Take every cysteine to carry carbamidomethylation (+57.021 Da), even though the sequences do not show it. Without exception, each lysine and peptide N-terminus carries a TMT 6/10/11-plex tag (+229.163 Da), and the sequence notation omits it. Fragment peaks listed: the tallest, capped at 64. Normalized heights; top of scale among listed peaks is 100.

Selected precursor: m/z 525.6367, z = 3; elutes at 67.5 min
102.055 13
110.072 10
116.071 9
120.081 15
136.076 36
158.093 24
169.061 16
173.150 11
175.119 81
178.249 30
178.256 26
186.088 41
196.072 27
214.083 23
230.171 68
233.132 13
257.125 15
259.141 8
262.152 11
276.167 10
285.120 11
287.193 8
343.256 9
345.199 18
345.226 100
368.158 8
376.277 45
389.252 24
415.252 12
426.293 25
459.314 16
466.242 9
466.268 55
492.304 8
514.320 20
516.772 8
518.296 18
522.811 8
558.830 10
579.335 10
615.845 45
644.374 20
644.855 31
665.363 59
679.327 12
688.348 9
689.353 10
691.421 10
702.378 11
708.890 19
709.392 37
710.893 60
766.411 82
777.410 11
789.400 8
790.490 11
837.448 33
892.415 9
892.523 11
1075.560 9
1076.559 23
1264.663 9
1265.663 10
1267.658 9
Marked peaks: y1 +R 175.119, y3 +GL 345.226, y6 +LAD 644.374, b1 +D 345.199, b4^2 +KND 466.268, b5^2 +L 522.811, b7^2 +AD 615.845, y1-NH3 158.093, tag ion 230.171
Peptide call: DKNDLADGLR
Certainty: confident, 99%
PTMs: only the fixed ones
Formula: C61[13C]8H117N17[15N]2O22
Mass error: +3.4 ppm
Bonds covered: 5 of 9
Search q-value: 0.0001
From protein: Dimethylsulfoxide reductase, chain B (Dhaf_2564, B8FV82)
Taxon: Desulfitobacterium hafniense
Precursor neutral mass: 1573.888 Da

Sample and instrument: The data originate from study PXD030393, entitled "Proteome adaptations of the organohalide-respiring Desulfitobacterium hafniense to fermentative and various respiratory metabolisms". Sampled organism(s): Desulfitobacterium hafniense DCB-2. Sample conditions: strain: DCB-2; material: cells; extract: OFF-Gel peptide fraction; fraction: 01. Digestion protease: trypsin. Instrument and fragmentation method: Orbitrap Fusion Lumos, HCD.